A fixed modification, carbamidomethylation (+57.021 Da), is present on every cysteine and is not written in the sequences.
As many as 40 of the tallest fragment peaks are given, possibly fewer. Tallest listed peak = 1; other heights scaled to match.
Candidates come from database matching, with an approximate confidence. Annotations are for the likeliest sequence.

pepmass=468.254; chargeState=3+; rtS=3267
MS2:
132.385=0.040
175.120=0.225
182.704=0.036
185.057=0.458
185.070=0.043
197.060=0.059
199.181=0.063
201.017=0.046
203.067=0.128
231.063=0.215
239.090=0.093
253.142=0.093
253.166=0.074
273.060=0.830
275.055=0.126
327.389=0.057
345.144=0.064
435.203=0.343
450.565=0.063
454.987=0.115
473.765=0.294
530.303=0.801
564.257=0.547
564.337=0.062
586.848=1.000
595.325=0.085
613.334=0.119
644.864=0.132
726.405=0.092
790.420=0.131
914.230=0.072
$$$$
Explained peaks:
y1 175.120
a2 203.067
b2 231.063
y3 435.203
y7^2 473.765
y8^2 530.303
y4 564.257
y9^2 586.848
b5-H2O 595.325
b5 613.334
b6 726.405
y6 790.420
Candidates:
  DDLLRIIEMER (99%)
PTMs: none
Elemental formula: C59H103N17O20S
Bonds covered: 8 of 10
Organism: Homo sapiens
Measured neutral mass: 1401.740 Da
Residues whose order the peaks leave open: M9-E10

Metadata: The origin of the sample is Homo sapiens. For digestion, trypsin was used. The technique used to fragment the peptides was HCD.